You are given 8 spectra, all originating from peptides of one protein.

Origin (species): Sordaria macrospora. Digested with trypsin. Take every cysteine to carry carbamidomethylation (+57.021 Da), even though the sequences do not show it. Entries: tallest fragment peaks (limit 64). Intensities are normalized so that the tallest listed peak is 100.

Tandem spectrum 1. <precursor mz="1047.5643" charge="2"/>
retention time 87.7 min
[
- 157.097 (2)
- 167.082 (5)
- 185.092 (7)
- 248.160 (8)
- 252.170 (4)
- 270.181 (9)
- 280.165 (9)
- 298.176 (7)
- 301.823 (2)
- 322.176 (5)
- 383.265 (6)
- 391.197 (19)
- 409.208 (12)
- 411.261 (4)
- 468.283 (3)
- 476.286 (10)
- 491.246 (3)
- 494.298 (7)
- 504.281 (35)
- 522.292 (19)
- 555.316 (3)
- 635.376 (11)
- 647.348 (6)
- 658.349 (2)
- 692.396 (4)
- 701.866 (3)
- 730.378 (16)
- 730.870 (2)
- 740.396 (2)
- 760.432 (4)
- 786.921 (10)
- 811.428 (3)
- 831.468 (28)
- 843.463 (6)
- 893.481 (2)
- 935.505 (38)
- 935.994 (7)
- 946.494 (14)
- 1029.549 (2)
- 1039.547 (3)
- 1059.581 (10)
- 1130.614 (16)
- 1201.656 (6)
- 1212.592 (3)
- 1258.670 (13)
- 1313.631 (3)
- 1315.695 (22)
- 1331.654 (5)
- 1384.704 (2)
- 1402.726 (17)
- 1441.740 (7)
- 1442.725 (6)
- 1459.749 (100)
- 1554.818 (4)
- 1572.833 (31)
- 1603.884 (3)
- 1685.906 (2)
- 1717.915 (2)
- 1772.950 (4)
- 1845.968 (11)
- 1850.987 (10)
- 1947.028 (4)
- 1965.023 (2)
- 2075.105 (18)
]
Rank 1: [Gln->pyro-Glu]-QIPSLIGSGGAALDALRNETK
Confidence: 99%
Fragment matches: 248.160 [y2+] | 491.246 [y4+] | 647.348 [y5+] | 760.432 [y6+] | 831.468 [y7+] | 946.494 [y8+] | 1059.581 [y9+] | 1130.614 [y10+] | 1201.656 [y11+] | 1258.670 [y12+] | 1315.695 [y13+] | 658.349 [y13++] | 1402.726 [y14+] | 701.866 [y14++] | 1459.749 [y15+] | 730.378 [y15++] | 1572.833 [y16+] | 786.921 [y16++] | 1685.906 [y17+] | 843.463 [y17++] | 1772.950 [y18+] | 935.505 [y19++] | 322.176 [b3+] | 409.208 [b4+] | 522.292 [b5+] | 635.376 [b6+] | 692.396 [b7+] | 1603.884 [b17+] | 1717.915 [b18+] | 1441.740 [y15-H2O+] | 1442.725 [y15-NH3+] | 1554.818 [y16-H2O+] | 391.197 [b4-H2O+] | 504.281 [b5-H2O+] | 494.298 [a5+] | 157.097 [internal-PS-CO] | 167.082 [internal-PS-H2O] | 185.092 [internal-PS] | 280.165 [internal-IPS-H2O] | 298.176 [internal-IPS] | 411.261 [internal-IPSL] | 468.283 [internal-PSLIG] | 555.316 [internal-PSLIGS]

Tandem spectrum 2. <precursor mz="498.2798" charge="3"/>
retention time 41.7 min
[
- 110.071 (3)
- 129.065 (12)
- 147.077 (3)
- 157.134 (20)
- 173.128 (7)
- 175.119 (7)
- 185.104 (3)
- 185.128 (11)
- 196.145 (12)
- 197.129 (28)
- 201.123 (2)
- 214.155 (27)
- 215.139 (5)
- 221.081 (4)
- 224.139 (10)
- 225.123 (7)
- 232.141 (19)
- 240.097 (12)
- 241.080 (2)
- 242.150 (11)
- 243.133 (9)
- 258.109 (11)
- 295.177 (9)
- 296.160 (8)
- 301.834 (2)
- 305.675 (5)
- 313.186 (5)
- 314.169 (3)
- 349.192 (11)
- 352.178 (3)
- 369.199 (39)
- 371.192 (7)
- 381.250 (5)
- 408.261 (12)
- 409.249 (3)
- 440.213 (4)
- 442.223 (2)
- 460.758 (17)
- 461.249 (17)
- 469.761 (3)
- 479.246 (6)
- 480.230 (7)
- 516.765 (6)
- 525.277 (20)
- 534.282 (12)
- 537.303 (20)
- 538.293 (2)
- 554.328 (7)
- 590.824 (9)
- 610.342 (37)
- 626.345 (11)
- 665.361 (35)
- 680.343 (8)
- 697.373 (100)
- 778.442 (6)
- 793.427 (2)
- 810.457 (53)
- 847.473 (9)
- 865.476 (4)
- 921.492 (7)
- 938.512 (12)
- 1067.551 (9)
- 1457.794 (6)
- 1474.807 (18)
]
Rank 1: QLALEQLSIQHGR
Confidence: 99%
Fragment matches: 175.119 [y1+] | 232.141 [y2+] | 369.199 [y3+] | 185.104 [y3++] | 610.342 [y5+] | 305.675 [y5++] | 697.373 [y6+] | 349.192 [y6++] | 810.457 [y7+] | 938.512 [y8+] | 469.761 [y8++] | 1067.551 [y9+] | 534.282 [y9++] | 590.824 [y10++] | 626.345 [y11++] | 242.150 [b2+] | 313.186 [b3+] | 479.246 [y4-H2O+] | 480.230 [y4-NH3+] | 680.343 [y6-NH3+] | 793.427 [y7-NH3+] | 921.492 [y8-NH3+] | 460.758 [y8-H2O++] | 461.249 [y8-NH3++] | 525.277 [y9-H2O++] | 224.139 [b2-H2O+] | 225.123 [b2-NH3+] | 295.177 [b3-H2O+] | 296.160 [b3-NH3+] | 408.261 [b4-H2O+] | 409.249 [b4-NH3+] | 537.303 [b5-H2O+] | 538.293 [b5-NH3+] | 665.361 [b6-H2O+] | 778.442 [b7-H2O+] | 865.476 [b8-H2O+] | 214.155 [a2+] | 157.134 [internal-LA-CO] | 173.128 [internal-LS-CO] | 185.128 [internal-LA] | 201.123 [internal-LS] | 215.139 [internal-LE-CO] | 240.097 [internal-EQ-H2O] | 243.133 [internal-LE] | 258.109 [internal-EQ] | 314.169 [internal-ALE] | 371.192 [internal-LEQ] | 110.071 [H immonium]

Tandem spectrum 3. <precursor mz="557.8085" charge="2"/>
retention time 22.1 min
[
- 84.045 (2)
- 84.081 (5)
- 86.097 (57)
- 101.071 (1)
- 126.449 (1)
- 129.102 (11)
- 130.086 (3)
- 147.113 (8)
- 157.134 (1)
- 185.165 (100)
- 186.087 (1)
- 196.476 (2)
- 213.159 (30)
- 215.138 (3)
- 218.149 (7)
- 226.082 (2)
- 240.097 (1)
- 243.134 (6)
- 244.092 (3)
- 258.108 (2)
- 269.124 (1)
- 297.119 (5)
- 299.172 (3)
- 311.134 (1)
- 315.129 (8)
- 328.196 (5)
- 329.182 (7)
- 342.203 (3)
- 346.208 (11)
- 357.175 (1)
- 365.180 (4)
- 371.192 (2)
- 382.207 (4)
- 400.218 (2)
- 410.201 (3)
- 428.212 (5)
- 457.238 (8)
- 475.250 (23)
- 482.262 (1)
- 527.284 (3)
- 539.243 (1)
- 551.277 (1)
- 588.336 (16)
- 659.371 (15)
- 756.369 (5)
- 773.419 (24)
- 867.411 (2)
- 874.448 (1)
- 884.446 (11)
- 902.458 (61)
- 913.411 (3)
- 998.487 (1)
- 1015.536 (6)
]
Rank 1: VIENAIEQAK
Confidence: 99%
Fragment matches: 147.113 [y1+] | 218.149 [y2+] | 346.208 [y3+] | 475.250 [y4+] | 588.336 [y5+] | 659.371 [y6+] | 773.419 [y7+] | 902.458 [y8+] | 1015.536 [y9+] | 213.159 [b2+] | 342.203 [b3+] | 527.284 [b5+] | 129.102 [y1-H2O+] | 130.086 [y1-NH3+] | 328.196 [y3-H2O+] | 329.182 [y3-NH3+] | 457.238 [y4-H2O+] | 884.446 [y8-H2O+] | 185.165 [a2+] | 186.087 [internal-NA] | 215.138 [internal-IE-CO] | 226.082 [internal-EN-H2O] | 240.097 [internal-EQ-H2O] | 243.134 [internal-IE] | 244.092 [internal-EN] | 258.108 [internal-EQ] | 297.119 [internal-ENA-H2O] | 299.172 [internal-NAI] | 315.129 [internal-ENA] | 357.175 [internal-IEN] | 371.192 [internal-IEQ] | 428.212 [internal-IENA] | 84.045 [E-H2O immonium] | 84.081 [K-NH3 immonium] | 86.097 [L/I immonium] | 101.071 [Q immonium]

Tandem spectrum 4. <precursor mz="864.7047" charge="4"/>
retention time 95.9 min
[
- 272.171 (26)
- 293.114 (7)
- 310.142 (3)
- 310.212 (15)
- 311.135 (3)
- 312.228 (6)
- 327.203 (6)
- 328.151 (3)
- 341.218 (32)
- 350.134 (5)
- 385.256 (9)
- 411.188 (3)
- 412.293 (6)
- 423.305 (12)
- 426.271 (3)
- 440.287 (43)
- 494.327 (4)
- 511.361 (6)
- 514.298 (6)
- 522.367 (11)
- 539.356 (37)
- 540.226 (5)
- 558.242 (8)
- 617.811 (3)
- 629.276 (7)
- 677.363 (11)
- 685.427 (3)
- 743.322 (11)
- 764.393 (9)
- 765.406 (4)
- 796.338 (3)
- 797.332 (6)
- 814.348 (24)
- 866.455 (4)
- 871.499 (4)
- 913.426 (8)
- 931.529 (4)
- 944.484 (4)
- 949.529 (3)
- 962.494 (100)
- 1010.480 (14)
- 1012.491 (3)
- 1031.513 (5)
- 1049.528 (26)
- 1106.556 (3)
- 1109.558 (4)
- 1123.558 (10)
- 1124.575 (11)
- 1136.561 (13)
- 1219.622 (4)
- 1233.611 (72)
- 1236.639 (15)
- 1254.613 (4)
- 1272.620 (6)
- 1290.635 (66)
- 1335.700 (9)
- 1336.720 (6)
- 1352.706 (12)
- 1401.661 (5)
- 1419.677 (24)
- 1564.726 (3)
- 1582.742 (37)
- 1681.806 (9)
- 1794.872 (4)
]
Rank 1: VQLVVPETTEANAPVLLVYEGPSSPTSYEIPR
Confidence: 99%
Fragment matches: 272.171 [y2+] | 385.256 [y3+] | 514.298 [y4+] | 677.363 [y5+] | 764.393 [y6+] | 962.494 [y8+] | 1049.528 [y9+] | 1136.561 [y10+] | 1233.611 [y11+] | 1290.635 [y12+] | 1419.677 [y13+] | 1582.742 [y14+] | 1681.806 [y15+] | 341.218 [b3+] | 440.287 [b4+] | 539.356 [b5+] | 1352.706 [b13+] | 944.484 [y8-H2O+] | 1031.513 [y9-H2O+] | 1272.620 [y12-H2O+] | 1401.661 [y13-H2O+] | 1564.726 [y14-H2O+] | 949.529 [b9-H2O+] | 412.293 [a4+] | 511.361 [a5+] | 293.114 [internal-YE] | 310.142 [internal-PET-H2O] | 310.212 [internal-PVL] | 312.228 [internal-LVV] | 328.151 [internal-PET] | 350.134 [internal-YEG] | 522.367 [internal-PVLLV] | 558.242 [internal-PETTE] | 629.276 [internal-PETTEA] | 685.427 [internal-PVLLVY]

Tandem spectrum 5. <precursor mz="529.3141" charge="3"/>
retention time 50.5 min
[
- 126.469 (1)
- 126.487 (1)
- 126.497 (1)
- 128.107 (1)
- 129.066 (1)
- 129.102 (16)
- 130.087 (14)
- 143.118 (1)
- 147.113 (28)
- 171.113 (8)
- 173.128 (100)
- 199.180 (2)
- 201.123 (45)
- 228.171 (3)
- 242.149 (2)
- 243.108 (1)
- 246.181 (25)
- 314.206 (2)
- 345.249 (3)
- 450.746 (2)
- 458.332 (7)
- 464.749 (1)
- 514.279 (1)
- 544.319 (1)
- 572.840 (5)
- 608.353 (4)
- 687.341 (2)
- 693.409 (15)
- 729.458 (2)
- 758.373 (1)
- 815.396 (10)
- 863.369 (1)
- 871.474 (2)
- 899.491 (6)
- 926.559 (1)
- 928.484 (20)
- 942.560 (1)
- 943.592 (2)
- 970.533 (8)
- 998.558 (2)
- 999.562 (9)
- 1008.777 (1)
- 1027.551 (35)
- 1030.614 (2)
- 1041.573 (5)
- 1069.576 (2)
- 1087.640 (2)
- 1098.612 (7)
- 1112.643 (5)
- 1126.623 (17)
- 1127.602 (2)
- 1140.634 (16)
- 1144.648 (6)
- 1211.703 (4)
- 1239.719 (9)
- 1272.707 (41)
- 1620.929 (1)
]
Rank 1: SLIGAGGSTIRDIVVK
Confidence: 99%
Fragment matches: 147.113 [y1+] | 246.181 [y2+] | 345.249 [y3+] | 173.128 [y3++] | 458.332 [y4+] | 729.458 [y6+] | 943.592 [y8+] | 1030.614 [y9+] | 1087.640 [y10+] | 544.319 [y10++] | 1144.648 [y11+] | 572.840 [y11++] | 608.353 [y12++] | 1272.707 [y13+] | 693.409 [y14++] | 201.123 [b2+] | 314.206 [b3+] | 129.102 [y1-H2O+] | 130.087 [y1-NH3+] | 228.171 [y2-H2O+] | 926.559 [y8-NH3+] | 129.066 [internal-GA] | 143.118 [internal-IG-CO] | 171.113 [internal-IG] | 242.149 [internal-IGA] | 243.108 [internal-GAGG]

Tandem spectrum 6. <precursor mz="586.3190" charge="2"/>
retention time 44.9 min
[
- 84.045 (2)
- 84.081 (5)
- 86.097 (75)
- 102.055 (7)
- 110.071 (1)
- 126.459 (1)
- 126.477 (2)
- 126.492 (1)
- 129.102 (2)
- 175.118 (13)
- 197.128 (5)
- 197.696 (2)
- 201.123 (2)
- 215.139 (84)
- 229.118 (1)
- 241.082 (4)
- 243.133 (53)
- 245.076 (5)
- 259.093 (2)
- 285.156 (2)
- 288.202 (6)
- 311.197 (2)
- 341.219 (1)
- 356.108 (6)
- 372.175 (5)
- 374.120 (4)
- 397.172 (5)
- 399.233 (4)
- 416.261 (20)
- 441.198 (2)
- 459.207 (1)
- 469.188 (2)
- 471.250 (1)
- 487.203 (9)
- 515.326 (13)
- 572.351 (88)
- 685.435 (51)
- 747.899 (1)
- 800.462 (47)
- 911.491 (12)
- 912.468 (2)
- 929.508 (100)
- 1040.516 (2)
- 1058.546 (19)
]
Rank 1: LEEDLGVQIR
Confidence: 99%
Fragment matches: 175.118 [y1+] | 288.202 [y2+] | 416.261 [y3+] | 515.326 [y4+] | 572.351 [y5+] | 685.435 [y6+] | 800.462 [y7+] | 929.508 [y8+] | 1058.546 [y9+] | 243.133 [b2+] | 372.175 [b3+] | 487.203 [b4+] | 399.233 [y3-NH3+] | 911.491 [y8-H2O+] | 469.188 [b4-H2O+] | 215.139 [a2+] | 459.207 [a4+] | 201.123 [internal-DL-CO] | 229.118 [internal-DL] | 241.082 [internal-EE-H2O] | 245.076 [internal-ED] | 259.093 [internal-EE] | 285.156 [internal-GVQ] | 341.219 [internal-VQI] | 356.108 [internal-EED-H2O] | 374.120 [internal-EED] | 84.045 [E-H2O immonium] | 86.097 [L/I immonium] | 102.055 [E immonium]

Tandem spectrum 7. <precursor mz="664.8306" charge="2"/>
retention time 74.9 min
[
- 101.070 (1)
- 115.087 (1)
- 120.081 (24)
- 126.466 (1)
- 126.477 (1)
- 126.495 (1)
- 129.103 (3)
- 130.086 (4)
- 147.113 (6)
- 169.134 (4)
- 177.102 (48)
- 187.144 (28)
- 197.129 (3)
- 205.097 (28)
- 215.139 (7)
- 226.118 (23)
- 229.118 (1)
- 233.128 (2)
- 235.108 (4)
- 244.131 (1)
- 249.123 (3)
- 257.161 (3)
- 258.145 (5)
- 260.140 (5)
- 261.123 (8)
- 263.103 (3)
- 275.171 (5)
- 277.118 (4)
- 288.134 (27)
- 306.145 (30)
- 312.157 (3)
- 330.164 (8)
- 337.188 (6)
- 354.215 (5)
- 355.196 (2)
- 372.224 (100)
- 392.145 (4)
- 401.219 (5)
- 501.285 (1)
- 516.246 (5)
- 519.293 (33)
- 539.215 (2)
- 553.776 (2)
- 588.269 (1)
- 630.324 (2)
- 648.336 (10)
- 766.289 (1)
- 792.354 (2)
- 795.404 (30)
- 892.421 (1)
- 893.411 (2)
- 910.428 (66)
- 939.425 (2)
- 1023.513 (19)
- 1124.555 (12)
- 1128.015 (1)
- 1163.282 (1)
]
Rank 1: GFTLDFEFPQK
Confidence: 99%
Fragment matches: 147.113 [y1+] | 275.171 [y2+] | 372.224 [y3+] | 519.293 [y4+] | 648.336 [y5+] | 795.404 [y6+] | 910.428 [y7+] | 1023.513 [y8+] | 1124.555 [y9+] | 205.097 [b2+] | 306.145 [b3+] | 129.103 [y1-H2O+] | 130.086 [y1-NH3+] | 257.161 [y2-H2O+] | 258.145 [y2-NH3+] | 354.215 [y3-H2O+] | 355.196 [y3-NH3+] | 501.285 [y4-H2O+] | 630.324 [y5-H2O+] | 892.421 [y7-H2O+] | 893.411 [y7-NH3+] | 553.776 [y9-H2O++] | 288.134 [b3-H2O+] | 401.219 [b4-H2O+] | 516.246 [b5-H2O+] | 792.354 [b7-H2O+] | 939.425 [b8-H2O+] | 177.102 [a2+] | 187.144 [internal-TL-CO] | 197.129 [internal-TL-H2O] | 215.139 [internal-TL] | 226.118 [internal-PQ] | 229.118 [internal-LD] | 235.108 [internal-DF-CO] | 249.123 [internal-FT] | 263.103 [internal-DF] | 277.118 [internal-FE] | 312.157 [internal-TLD-H2O] | 330.164 [internal-TLD] | 392.145 [internal-DFE] | 539.215 [internal-DFEF] | 101.070 [Q immonium] | 120.081 [F immonium]

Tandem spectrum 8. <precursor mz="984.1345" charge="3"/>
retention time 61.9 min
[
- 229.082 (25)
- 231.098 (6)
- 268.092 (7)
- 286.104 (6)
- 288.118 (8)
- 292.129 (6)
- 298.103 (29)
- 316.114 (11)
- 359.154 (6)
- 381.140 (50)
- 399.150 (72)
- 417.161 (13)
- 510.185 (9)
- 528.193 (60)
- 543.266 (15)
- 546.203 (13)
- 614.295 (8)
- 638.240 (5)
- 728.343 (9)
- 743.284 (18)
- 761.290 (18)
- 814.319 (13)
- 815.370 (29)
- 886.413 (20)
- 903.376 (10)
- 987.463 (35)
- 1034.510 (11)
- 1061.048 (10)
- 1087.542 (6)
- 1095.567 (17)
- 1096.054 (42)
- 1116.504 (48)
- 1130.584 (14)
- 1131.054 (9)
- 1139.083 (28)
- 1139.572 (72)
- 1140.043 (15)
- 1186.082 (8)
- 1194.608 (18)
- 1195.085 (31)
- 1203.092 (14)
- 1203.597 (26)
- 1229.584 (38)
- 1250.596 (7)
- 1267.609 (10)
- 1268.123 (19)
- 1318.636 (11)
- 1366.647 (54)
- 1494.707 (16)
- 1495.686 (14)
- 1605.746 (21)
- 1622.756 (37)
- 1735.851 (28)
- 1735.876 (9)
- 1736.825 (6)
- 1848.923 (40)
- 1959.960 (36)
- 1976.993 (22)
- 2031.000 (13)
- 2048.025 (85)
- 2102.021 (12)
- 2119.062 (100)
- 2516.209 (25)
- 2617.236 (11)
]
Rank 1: [Acetyl]-ADSTEQSAAAQLLQQHLETASNAGSSHR
Confidence: 99%
Fragment matches: 543.266 [y5+] | 614.295 [y6+] | 728.343 [y7+] | 815.370 [y8+] | 886.413 [y9+] | 987.463 [y10+] | 1116.504 [y11+] | 1229.584 [y12+] | 1366.647 [y13+] | 1494.707 [y14+] | 1622.756 [y15+] | 1735.851 [y16+] | 1848.923 [y17+] | 1976.993 [y18+] | 2048.025 [y19+] | 2119.062 [y20+] | 1095.567 [y21++] | 1139.083 [y22++] | 1203.092 [y23++] | 1267.609 [y24++] | 229.082 [b2+] | 316.114 [b3+] | 417.161 [b4+] | 546.203 [b5+] | 761.290 [b7+] | 903.376 [b9+] | 1605.746 [y15-NH3+] | 1959.960 [y18-NH3+] | 2031.000 [y19-NH3+] | 2102.021 [y20-NH3+] | 2516.209 [y24-H2O+] | 2617.236 [y25-H2O+] | 298.103 [b3-H2O+] | 399.150 [b4-H2O+] | 528.193 [b5-H2O+] | 743.284 [b7-H2O+] | 814.319 [b8-H2O+] | 288.118 [a3+] | 231.098 [internal-TE] | 359.154 [internal-TEQ] | 1203.597 [y23++ iso1]

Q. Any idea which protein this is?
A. K Homology domain-containing protein (SMACR_06322, A0A8S9A2Y0).

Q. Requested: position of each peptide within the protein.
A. ADSTEQSAAAQLLQQHLETASNAGSSHR (2-29), LEEDLGVQIR (318-327), QLALEQLSIQHGR (385-397), VQLVVPETTEANAPVLLVYEGPSSPTSYEIPR (568-599), GFTLDFEFPQK (705-715), QIPSLIGSGGAALDALRNETK (877-897), SLIGAGGSTIRDIVVK (955-970), VIENAIEQAK (1194-1203).

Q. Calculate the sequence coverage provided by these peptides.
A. covered=141; length=1285 residues; coverage=11%